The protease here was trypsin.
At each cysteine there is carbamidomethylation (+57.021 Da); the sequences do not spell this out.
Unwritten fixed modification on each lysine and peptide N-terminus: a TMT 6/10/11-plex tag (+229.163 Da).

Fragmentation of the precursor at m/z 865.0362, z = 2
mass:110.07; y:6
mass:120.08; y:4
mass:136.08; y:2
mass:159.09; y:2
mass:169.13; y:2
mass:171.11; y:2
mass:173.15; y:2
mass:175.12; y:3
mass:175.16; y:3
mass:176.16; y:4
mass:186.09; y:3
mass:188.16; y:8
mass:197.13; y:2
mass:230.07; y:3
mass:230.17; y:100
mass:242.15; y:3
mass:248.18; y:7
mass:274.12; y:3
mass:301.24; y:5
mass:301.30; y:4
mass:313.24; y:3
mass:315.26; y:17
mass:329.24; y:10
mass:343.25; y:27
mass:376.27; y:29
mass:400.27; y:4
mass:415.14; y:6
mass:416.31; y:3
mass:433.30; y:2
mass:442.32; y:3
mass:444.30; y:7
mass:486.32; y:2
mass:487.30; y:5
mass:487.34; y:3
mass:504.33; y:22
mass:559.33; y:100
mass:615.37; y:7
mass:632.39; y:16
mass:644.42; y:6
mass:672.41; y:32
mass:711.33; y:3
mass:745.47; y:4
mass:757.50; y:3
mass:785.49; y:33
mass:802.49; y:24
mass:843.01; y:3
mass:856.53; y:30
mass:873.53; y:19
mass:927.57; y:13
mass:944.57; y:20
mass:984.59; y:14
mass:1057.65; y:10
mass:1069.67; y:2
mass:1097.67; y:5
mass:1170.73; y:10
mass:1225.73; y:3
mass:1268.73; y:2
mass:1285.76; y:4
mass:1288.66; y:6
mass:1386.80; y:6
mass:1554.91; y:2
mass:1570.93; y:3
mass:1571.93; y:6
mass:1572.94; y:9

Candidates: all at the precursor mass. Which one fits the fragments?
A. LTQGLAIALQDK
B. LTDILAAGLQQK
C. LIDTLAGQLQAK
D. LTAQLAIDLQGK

B, sequence LTDILAAGLQQK. Matched b and y ions stand at 5 for A, 21 for B, 9 for C and 7 for D.

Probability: 99%
Assigned peaks:
m/z 376.27: y1
m/z 504.33: y2
m/z 632.39: y3
m/z 745.47: y4
m/z 802.49: y5
m/z 873.53: y6
m/z 944.57: y7
m/z 1057.65: y8
m/z 1170.73: y9
m/z 1285.76: y10
m/z 1386.80: y11
m/z 343.25: b1
m/z 444.30: b2
m/z 559.33: b3
m/z 672.41: b4
m/z 785.49: b5
m/z 856.53: b6
m/z 927.57: b7
m/z 984.59: b8
m/z 1097.67: b9
m/z 1225.73: b10
m/z 486.32: y2-H2O
m/z 487.30: y2-NH3
m/z 615.37: y3-NH3
m/z 1268.73: y10-NH3
m/z 315.26: a1
m/z 416.31: a2
m/z 644.42: a4
m/z 757.50: a5
m/z 1069.67: a9
m/z 171.11: int. GL
m/z 242.15: int. LQ
m/z 230.17: cleaved tag